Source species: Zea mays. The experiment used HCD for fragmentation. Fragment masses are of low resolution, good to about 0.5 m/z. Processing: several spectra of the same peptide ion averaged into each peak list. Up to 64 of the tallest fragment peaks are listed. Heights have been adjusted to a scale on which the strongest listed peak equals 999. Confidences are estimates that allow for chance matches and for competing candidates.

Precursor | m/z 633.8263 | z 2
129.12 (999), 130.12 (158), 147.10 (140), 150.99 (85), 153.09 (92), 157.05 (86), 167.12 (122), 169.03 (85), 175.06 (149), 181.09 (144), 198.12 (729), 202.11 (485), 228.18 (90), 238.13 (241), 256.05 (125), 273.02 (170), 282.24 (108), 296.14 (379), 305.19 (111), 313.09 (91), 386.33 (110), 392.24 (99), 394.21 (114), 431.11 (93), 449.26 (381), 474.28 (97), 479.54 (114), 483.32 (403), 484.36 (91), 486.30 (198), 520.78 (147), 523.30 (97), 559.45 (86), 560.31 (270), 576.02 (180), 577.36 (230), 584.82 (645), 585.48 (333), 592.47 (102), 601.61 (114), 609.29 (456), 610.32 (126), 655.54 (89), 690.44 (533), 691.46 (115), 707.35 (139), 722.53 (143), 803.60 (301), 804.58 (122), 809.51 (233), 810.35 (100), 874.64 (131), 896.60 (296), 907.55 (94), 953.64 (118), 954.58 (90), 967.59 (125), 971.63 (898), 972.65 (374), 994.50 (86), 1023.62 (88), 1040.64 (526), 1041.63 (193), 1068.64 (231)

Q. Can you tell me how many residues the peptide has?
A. Peptide length = 12 residues.

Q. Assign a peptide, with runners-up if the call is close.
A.
1. KS(ph)PAILQGSGTK: 99%

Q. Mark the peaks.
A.
mz,ion
129.12,y1-H2O
147.10,y1
198.12,b2-H3PO4
296.14,b2
305.19,y3
392.24,y4
449.26,y5
486.30,y10++
560.31,b5-NH3 or y6-NH3
577.36,b5 or y6
584.82,parent-H3PO4++
592.47,b6-H3PO4
690.44,y7
691.46,y7 iso1
803.60,y8
804.58,y8 iso1
874.64,y9
953.64,y10-H2O
971.63,y10
972.65,y10 iso1
1040.64,y11-H3PO4
1041.63,y11-H3PO4 iso1

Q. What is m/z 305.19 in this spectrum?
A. Ion y3 is the peak at m/z 305.19: the last 3 residues (GTK), charge 1+.

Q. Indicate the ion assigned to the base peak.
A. The signal at m/z 129.12 corresponds to y1-H2O, namely the last residue (K), charge 1+ after loss of water.

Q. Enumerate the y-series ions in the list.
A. y1, y3, y4, y5, y7, y8, y9 and y10.